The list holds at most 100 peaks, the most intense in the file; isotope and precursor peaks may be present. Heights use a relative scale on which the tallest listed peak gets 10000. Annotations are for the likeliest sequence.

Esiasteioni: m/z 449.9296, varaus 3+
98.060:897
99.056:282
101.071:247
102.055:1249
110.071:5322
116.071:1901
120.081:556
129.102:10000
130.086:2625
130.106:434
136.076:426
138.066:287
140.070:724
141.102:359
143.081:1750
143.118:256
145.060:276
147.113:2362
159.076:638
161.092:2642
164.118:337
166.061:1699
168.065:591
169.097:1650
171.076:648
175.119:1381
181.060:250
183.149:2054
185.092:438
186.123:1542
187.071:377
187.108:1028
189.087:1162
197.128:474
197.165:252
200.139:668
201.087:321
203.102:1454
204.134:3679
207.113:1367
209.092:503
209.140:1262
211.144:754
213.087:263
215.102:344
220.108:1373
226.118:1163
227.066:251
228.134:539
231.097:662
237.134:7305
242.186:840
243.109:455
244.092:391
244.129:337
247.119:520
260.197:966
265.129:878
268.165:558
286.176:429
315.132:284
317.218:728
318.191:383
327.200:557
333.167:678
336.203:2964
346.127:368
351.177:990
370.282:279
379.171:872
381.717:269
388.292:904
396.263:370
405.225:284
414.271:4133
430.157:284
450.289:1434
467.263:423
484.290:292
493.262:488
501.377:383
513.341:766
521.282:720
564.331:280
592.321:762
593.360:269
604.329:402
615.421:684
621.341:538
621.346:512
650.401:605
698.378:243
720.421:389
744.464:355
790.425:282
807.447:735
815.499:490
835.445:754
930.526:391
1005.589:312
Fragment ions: y1 +K at 147.113, y2 +G at 204.134, y3 +I at 317.218, y4 +P at 414.271, y5 +V at 513.341, y6 +H at 650.401, y10 at 1005.589, b2 +VD at 215.102, b7 at 698.378, b8 +H at 835.445, y1-18 at 129.102, y1-17 at 130.086, y2-18 at 186.123, y4-18 at 396.263, a2 at 187.108, a8 at 807.447, internal AGN at 243.109, internal PIG at 268.165, imm H at 110.071, y1-18 M+1 at 130.106
Candidates, best first:
  VDKAGNIHVPIGK: 99%
Modified residues: none
Precursor error: -0.0 ppm
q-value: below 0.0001
Protein: Large ribosomal subunit protein uL1 (rplA, A0A0B6AP25)
Position in protein: 165-177
Protein's organism: Priestia megaterium
Probably co-isolated: TSTEDAENIKIK, 3+, precursor 450.24. Ions: b2 at 189.087, y2 at 260.197, y3 at 388.292, y4 at 501.377, y5 at 615.421, y6 at 744.464, y7 at 815.499, y8 at 930.526

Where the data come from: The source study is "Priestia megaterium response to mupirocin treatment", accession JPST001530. The sample comes from Priestia megaterium NBRC 15308 = ATCC 14581. Experimental condition: strain: NBRC 15308 (ATCC 14581). Digestion protease: trypsin. What were the spectra measured on? Q Exactive.